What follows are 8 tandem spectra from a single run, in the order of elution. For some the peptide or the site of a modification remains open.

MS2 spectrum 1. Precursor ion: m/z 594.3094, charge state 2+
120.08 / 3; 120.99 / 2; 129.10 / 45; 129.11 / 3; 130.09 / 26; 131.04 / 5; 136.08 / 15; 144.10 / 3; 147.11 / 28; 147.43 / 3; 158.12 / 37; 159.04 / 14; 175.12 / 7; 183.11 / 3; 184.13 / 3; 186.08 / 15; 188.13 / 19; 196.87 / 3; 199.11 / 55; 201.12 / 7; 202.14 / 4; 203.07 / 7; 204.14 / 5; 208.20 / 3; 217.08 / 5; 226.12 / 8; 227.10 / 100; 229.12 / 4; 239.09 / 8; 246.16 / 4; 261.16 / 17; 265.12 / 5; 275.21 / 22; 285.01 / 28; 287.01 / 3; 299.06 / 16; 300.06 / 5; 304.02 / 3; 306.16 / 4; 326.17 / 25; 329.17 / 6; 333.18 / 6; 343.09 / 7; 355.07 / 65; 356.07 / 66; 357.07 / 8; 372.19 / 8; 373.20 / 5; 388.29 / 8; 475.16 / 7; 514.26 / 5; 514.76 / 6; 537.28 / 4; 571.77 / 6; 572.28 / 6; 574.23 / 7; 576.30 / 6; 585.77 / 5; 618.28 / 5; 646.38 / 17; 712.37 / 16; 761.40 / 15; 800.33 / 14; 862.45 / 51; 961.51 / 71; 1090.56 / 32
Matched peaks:
ion	m/z
y1+ +K	147.11
y2+ +K	275.21
y3+ +I	388.29
y5+ +EE	646.38
y6+ +D	761.40
y7+ +T	862.45
y8+ +V	961.51
y9+ +E	1090.56
b2+ +PE	227.10
b3+ +V	326.17
b7+	800.33
y1-H2O+	129.10
y1-NH3+	130.09
y9-NH3++	537.28
a2+	199.11
internal-VT-H2O	183.11
internal-VT	201.12
internal-TD	217.08
internal-EV	229.12
internal-TDEE	475.16
Proposed sequence: PEVTDEEIKK
How sure: 99%
Modifications: none | Protein match: DnaJ homolog subfamily C member 8 (DNAJC8, O75937)

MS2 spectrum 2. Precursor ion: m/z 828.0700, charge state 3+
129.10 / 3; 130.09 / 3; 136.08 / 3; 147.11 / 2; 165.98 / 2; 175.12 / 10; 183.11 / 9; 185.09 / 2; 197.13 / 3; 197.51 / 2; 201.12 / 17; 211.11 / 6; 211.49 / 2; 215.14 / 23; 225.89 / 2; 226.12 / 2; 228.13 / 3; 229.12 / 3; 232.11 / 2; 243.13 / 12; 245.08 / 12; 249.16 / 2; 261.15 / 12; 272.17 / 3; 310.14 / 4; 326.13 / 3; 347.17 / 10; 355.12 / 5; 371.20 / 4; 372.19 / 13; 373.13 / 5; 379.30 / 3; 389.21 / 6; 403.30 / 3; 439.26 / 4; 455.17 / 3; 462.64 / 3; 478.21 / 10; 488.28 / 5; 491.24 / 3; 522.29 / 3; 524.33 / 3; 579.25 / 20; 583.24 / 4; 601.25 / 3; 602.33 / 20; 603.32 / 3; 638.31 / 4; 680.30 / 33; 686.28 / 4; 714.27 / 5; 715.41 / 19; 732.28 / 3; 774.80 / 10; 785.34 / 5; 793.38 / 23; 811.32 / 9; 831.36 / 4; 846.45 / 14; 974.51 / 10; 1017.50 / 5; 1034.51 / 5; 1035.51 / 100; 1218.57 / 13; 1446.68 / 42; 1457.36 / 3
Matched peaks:
ion	m/z
y1+ +K	147.11
y2+ +N	261.15
y3+ +Q	389.21
y4+ +V	488.28
y5+ +N	602.33
y6+ +L	715.41
y7+ +M	846.45
y8+ +Q	974.51
y10+ +DE	1218.57
y12+ +EV	1446.68
y1-H2O+	129.10
y1-NH3+	130.09
y3-H2O+	371.20
y3-NH3+	372.19
internal-DEQ-H2O	355.12
internal-DEQ	373.13
Proposed sequence: (+42.01)-FRGRMSMKEVDEQMLNVQNK
How sure: 99%
Modifications: acetylation on the N-terminus

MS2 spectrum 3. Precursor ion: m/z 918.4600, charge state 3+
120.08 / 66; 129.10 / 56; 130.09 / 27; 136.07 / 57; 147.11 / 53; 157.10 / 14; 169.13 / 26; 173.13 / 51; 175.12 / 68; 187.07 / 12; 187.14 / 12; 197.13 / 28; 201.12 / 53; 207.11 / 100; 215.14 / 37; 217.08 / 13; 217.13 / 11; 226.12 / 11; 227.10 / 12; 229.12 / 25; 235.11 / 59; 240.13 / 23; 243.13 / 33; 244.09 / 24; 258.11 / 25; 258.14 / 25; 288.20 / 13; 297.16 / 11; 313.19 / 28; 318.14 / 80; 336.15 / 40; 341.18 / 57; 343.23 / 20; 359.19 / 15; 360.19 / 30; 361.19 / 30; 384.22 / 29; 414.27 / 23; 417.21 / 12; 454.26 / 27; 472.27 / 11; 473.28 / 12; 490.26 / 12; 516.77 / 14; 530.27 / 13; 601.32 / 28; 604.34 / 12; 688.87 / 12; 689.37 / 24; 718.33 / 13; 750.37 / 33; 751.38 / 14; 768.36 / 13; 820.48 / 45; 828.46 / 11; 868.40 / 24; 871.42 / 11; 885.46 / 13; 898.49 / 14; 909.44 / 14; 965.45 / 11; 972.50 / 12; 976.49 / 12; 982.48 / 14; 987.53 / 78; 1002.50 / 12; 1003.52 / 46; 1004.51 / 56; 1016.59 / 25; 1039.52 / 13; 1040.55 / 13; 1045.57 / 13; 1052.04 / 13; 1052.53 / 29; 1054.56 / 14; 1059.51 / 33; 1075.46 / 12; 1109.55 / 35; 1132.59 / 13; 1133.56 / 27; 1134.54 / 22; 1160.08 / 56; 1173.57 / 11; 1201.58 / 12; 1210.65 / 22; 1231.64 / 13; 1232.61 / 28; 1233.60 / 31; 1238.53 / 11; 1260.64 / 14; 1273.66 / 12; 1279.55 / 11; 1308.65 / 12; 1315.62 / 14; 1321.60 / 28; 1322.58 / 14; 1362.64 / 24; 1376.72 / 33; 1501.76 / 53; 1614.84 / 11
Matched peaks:
ion	m/z
y1+ +K	147.11
y3+ +PV	343.23
y4+ +E	472.27
y5+ +E	601.32
y8+ +ENK	972.50
y9++ +S	530.27
y11+ +TL	1273.66
y13+ +DL	1501.76
y13++	751.38
y14+ +I	1614.84
y17++ +PVY	987.53
y18++ +E	1052.04
y19++ +D	1109.55
y20++ +T	1160.08
b2+ +SF	235.11
b3+ +T	336.15
y1-H2O+	129.10
y1-NH3+	130.09
y4-H2O+	454.26
b3-H2O+	318.14
b4-H2O+	417.21
a2+	207.11
internal-PVY	360.19
Imm-F	120.08
Imm-Y	136.07
Proposed sequence: SFTVTDEPVYIDLTLSENKEEPVK
How sure: 99%
Modifications: none | Protein match: WD repeat-containing protein 43 (WDR43, Q15061)

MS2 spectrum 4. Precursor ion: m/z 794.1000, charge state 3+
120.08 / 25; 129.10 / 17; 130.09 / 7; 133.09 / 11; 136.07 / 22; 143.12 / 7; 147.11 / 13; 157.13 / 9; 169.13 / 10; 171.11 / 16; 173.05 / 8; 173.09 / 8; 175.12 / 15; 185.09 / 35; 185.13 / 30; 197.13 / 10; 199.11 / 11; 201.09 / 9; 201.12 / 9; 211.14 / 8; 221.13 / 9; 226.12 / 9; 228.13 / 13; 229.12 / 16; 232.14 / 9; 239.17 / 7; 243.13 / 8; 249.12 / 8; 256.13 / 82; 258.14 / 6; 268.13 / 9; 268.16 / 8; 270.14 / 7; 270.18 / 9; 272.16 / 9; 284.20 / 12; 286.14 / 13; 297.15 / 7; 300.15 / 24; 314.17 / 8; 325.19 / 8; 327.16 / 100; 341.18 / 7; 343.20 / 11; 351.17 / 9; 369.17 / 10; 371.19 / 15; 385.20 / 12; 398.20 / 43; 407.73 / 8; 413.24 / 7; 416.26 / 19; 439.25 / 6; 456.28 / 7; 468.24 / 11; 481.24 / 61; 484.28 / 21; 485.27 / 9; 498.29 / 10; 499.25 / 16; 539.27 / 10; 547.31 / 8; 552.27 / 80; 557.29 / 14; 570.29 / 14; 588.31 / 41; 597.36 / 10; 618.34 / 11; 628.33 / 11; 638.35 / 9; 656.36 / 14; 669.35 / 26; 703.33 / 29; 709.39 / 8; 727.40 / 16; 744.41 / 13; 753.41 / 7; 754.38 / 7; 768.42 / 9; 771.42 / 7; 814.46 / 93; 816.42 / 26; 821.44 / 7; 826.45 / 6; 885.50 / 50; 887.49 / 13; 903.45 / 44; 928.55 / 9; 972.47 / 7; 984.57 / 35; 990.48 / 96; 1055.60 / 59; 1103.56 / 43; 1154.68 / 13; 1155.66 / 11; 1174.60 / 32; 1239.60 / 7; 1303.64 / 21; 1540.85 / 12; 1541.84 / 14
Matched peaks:
ion	m/z
y1+ +K	147.11
y5+	547.31
y6+ +A	618.34
y8+ +PV	814.46
y8++	407.73
y9+ +A	885.50
y10+ +V	984.57
y11+ +A	1055.60
y12+ +V	1154.68
y16+	1540.85
y1-H2O+	129.10
y1-NH3+	130.09
y2-H2O+	258.14
y10-NH3++	484.28
Proposed sequence: (+43.01)-AAAAATAVVAPTSTVAVAPVASALEK
How sure: 90%
Modifications: carbamylation on the N-terminus | Protein match: Myc-associated zinc finger protein (MAZ, P56270)

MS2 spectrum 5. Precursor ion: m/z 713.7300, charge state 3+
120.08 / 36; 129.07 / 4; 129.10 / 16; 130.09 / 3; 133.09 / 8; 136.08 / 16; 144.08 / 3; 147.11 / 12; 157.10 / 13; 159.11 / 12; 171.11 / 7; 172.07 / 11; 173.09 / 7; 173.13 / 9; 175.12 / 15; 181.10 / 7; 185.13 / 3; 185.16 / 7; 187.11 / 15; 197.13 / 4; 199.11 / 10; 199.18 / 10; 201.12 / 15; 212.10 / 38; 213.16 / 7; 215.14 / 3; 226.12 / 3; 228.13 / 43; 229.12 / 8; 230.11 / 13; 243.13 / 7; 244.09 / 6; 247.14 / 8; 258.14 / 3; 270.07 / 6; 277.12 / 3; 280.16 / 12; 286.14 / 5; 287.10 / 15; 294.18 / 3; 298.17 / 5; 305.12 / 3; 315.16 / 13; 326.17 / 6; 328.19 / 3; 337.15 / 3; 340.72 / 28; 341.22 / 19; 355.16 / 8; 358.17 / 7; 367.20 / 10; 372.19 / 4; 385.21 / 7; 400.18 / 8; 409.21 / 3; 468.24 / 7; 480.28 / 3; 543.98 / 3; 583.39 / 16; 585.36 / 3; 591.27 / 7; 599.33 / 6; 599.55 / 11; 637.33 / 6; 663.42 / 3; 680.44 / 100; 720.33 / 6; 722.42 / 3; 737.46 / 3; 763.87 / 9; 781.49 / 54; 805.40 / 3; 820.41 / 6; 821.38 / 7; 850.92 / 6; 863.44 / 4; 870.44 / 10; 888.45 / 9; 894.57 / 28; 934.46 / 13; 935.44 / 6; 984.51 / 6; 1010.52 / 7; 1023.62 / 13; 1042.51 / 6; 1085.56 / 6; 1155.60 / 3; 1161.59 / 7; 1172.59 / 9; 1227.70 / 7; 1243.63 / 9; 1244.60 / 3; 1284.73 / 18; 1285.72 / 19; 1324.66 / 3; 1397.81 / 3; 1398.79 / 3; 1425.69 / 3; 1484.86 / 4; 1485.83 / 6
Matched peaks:
ion	m/z
y1+ +R	175.12
y5+	583.39
y6+ +P	680.44
y6++	340.72
y7+ +T	781.49
y8+ +I	894.57
y9+ +E	1023.62
y11+ +GF	1227.70
y12+ +G	1284.73
y13+ +L	1397.81
b2+ +(+43.01)-SV	230.11
b3+ +Q	358.17
y6-NH3+	663.42
b2-H2O+	212.10
b6-H2O+	637.33
internal-LGG	228.13
internal-SLG	258.14
internal-PTV-H2O	280.16
internal-PPV	294.18
internal-PTV	298.17
internal-SLGG	315.16
internal-PTVS	385.21
Imm-F	120.08
y12+ M+1	1285.72
Proposed sequence: (+43.01)-SVQPTVSLGGFEITPPVVLR
How sure: 99%
Modifications: carbamylation on the N-terminus | Protein match: Nucleophosmin (NPM1, P06748)

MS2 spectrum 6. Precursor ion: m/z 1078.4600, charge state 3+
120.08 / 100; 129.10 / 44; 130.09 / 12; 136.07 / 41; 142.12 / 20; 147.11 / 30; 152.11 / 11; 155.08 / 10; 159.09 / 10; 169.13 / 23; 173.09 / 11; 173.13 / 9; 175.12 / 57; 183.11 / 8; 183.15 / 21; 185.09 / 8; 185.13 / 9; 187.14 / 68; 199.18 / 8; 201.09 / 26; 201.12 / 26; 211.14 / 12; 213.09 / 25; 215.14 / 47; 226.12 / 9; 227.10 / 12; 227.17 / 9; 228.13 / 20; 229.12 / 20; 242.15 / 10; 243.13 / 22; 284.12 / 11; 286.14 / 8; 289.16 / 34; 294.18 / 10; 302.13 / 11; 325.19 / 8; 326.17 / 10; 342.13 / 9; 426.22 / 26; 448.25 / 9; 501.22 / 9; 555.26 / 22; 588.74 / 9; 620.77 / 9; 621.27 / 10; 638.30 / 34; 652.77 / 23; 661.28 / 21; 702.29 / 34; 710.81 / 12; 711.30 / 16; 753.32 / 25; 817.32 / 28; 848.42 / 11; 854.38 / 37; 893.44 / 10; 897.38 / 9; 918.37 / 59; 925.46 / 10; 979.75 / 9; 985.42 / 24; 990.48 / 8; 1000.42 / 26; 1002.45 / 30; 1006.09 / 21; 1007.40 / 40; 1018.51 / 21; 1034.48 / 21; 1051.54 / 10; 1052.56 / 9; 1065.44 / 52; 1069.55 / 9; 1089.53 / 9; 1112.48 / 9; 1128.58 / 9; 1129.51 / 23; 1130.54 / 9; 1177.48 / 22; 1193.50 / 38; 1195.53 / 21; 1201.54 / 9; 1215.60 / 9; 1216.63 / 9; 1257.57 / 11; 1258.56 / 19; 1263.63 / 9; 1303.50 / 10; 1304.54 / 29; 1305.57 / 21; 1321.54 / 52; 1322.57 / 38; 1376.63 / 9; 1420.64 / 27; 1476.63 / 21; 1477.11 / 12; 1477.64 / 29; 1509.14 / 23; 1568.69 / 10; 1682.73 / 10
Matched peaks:
ion	m/z
y1+ +R	175.12
y2+ +N	289.16
y3+ +H	426.22
y4+ +E	555.26
y5+ +M(+15.99)	702.29
y6+ +D	817.32
y7+ +T	918.37
y8+ +F	1065.44
y9+ +Q	1193.50
y10+ +Q	1321.54
y10++	661.28
y11+ +V	1420.64
y11++	710.81
y5-CH4SO+	638.30
y6-CH4SO+	753.32
y9-NH3++	588.74
y10-NH3+	1304.54
y10-NH3++	652.77
y15-H2O++	985.42
y25-H2O++	1509.14
a3+	228.13
internal-AET-H2O	284.12
internal-AET	302.13
Imm-F	120.08
Proposed sequence: TPGC(+57.02)EAEAETEAIC(+57.02)FFVQQFTDM(+15.99)EHNR
How sure: 90%
Modifications: carbamidomethylation on C4, carbamidomethylation on C14 and oxidation on M23 | Protein match: Fatty acid synthase (FASN, P49327)

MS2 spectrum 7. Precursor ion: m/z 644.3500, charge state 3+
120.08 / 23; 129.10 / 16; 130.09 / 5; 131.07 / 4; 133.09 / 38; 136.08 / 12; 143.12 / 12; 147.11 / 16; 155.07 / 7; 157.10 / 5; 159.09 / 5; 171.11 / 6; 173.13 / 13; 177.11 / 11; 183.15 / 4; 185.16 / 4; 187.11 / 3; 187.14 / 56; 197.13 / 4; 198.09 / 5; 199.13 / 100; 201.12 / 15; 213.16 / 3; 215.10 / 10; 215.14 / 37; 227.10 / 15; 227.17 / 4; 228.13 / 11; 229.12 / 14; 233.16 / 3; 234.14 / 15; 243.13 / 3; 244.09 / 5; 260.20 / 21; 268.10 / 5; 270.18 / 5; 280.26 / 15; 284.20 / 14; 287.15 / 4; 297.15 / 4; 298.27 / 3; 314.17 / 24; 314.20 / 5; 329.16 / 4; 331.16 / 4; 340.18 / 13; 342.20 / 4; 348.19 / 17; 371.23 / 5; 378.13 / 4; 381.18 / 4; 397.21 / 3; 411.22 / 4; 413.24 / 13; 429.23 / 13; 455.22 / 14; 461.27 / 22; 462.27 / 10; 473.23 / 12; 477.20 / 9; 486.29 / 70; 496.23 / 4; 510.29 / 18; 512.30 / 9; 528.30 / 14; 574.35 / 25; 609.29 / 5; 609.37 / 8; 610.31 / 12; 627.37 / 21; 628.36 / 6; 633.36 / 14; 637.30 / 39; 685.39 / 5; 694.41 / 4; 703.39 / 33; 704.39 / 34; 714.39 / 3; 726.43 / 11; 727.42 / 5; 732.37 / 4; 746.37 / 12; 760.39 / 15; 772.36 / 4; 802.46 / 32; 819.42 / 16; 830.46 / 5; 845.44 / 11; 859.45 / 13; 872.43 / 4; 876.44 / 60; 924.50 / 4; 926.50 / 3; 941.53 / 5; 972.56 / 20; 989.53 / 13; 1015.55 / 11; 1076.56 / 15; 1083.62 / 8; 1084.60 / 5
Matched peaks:
ion	m/z
y1+ +K	147.11
y2+ +L	260.20
y4+ +PE	486.29
y5+ +F	633.36
y6+ +A	704.39
y7+ +D	819.42
y8+ +G	876.44
y9+ +L	989.53
y10+ +S	1076.56
b2+ +TL	215.14
b3+ +V	314.20
b4+ +D	429.23
b5+ +V	528.30
b6+ +V	627.37
b7+ +V	726.43
b9+ +QS	941.53
y1-H2O+	129.10
y1-NH3+	130.09
y3-H2O+	371.23
b2-H2O+	197.13
b4-H2O+	411.22
b5-H2O+	510.29
b6-H2O+	609.37
b9-NH3+	924.50
a2+	187.14
internal-GDA	244.09
internal-VDV	314.17
internal-PEL	340.18
internal-VDVV	413.24
Imm-F	120.08
Proposed sequence: TLVDVVVQSLGDAFPELK at M+1
How sure: 85%
Could also be: TLVDVVVQ(+0.98)SLGDAFPELK, probability 5%
A deamidated peptide is hard to tell from a heavier isotope of the unmodified one.
Modifications: none | Protein match: Alanine--tRNA ligase, cytoplasmic (AARS1, P49588)

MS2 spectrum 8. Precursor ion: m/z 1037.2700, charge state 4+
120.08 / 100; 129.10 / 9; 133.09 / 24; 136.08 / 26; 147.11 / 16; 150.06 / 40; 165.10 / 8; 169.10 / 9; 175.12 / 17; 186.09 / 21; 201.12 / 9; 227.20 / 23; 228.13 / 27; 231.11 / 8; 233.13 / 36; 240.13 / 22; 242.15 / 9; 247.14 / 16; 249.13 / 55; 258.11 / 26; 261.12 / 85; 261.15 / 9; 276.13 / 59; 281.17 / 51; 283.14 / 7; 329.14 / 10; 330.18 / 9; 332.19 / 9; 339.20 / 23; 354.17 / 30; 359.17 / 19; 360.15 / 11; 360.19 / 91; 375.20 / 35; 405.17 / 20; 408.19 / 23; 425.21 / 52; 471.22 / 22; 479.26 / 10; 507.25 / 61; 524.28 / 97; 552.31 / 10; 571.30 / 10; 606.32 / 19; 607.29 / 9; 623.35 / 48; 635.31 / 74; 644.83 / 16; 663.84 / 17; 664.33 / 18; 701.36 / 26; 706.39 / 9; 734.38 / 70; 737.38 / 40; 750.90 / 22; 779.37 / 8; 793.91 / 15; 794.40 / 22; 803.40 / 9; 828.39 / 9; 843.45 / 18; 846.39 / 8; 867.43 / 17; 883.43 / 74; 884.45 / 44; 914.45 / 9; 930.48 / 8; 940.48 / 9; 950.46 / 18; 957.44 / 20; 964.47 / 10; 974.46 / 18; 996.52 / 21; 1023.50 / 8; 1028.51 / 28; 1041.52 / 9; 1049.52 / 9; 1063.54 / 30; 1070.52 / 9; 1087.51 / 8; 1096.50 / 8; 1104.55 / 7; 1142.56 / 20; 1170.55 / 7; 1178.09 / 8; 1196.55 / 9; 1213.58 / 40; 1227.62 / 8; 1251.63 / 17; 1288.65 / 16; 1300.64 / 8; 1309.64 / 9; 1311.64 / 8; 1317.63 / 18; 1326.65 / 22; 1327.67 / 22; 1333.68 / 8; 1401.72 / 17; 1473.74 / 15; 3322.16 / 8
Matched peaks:
ion	m/z
y1+ +M	150.06
y2+ +V	249.13
y7+	883.43
y8+ +I	996.52
b2+ +AN	186.09
b3+ +P	283.14
b4+ +A	354.17
b5+ +A	425.21
b6+ +V	524.28
b7+ +V	623.35
b9+ +NF	884.45
b11+ +EE	1142.56
b12+ +A	1213.58
b13+ +L	1326.65
b14+ +F	1473.74
y2-H2O+	231.11
y3-H2O+	359.17
y3-NH3+	360.15
b5-NH3+	408.19
b6-NH3+	507.25
b7-NH3+	606.32
b9-NH3+	867.43
b12-NH3+	1196.55
b13-NH3+	1309.64
internal-PAA	240.13
internal-AAV	242.15
internal-ALF	332.19
internal-PAAV	339.20
internal-PYV	360.19
internal-VFQ	375.20
internal-QEF	405.17
internal-PAAVVN	552.31
internal-PYVFQ	635.31
internal-PYVFQV	734.38
Imm-F	120.08
Imm-Y	136.08
Proposed sequence: ANPAAVVNFEEALFLVFTEILQN(+0.98)DVQEFIPYVFQVM
How sure: 30%
Could also be: ANPAAVVNFEEALFLVFTEILQNDVQ(+0.98)EFIPYVFQVM, probability 20%; ANPAAVVNFEEALFLVFTEILQ(+0.98)NDVQEFIPYVFQVM, probability 20%; ANPAAVVNFEEALFLVFTEILQNDVQEFIPYVFQVM at M+1, probability 15%
Protein match: Exportin-2 (CSE1L, P55060)

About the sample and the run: The sample material stems from Homo sapiens. Conditions of this sample: run type: fraction series; strain: HEK293; material: cells; dose: 1 mg peptide; fraction: 01. Fragmentation by HCD.